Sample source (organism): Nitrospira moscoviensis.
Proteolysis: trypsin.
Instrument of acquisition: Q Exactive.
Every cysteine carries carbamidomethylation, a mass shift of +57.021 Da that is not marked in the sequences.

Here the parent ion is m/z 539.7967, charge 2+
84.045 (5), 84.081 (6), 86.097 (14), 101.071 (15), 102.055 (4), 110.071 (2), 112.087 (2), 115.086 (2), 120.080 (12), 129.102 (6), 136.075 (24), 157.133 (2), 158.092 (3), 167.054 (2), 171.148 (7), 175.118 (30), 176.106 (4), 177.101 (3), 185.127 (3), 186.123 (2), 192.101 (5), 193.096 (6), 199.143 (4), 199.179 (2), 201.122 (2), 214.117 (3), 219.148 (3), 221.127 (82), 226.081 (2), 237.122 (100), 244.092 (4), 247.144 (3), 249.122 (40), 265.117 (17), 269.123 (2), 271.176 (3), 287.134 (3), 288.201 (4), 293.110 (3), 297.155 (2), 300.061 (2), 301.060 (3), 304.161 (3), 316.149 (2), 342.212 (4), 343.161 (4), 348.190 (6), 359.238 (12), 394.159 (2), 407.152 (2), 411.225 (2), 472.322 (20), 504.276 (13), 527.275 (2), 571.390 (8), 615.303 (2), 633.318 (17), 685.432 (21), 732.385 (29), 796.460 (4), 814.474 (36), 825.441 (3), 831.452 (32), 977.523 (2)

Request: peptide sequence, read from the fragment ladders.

Precursor record: m/z 539.7967 | charge 2+ | neutral mass 1077.579 Da.

y ions: C-terminus first, starting mass water plus a proton (19.018):
y1 175.118: +156.100 = R
y2 288.201: +113.083 = L/I
y3 359.238: +71.037 = A
y4 472.322: +113.084 = L/I
y5 571.390: +99.068 = V
y6 685.432: +114.042 = N
y7 814.474: +129.042 = E
MH+ minus the last y ion: 264.11 = a gap, perhaps T + Y

In the b series, reading runs from the N-terminus and begins at a proton (1.007):
b2 265.117: +264.110 = a gap, perhaps T + Y
b3 394.159: +129.042 = E

The steps fix <gap 264.110>ENVLALR, where a mass stands for residues that they leave open. Any L could be I.

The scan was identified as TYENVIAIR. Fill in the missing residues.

264.110 Da is TY, whose residues add up to 264.111.
Whole peptide: calculated 1077.582 Da, measured 1077.579.

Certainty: 0.99
Assignments:
mz,ion
84.045,Imm-E-18
86.097,Imm-L/I
102.055,Imm-E
112.087,Imm-R-17
136.075,Imm-Y
157.133,internal IA-28
158.092,y1-17
175.118,y1
185.127,internal IA
186.123,internal NV-28
214.117,internal NV
226.081,internal EN-18
237.122,a2
244.092,internal EN
265.117,b2
271.176,y2-17
288.201,y2
293.110,internal YE
342.212,y3-17
343.161,internal ENV
359.238,y3
394.159,b3
407.152,internal YEN
472.322,y4
571.390,y5
685.432,y6
796.460,y7-18
814.474,y7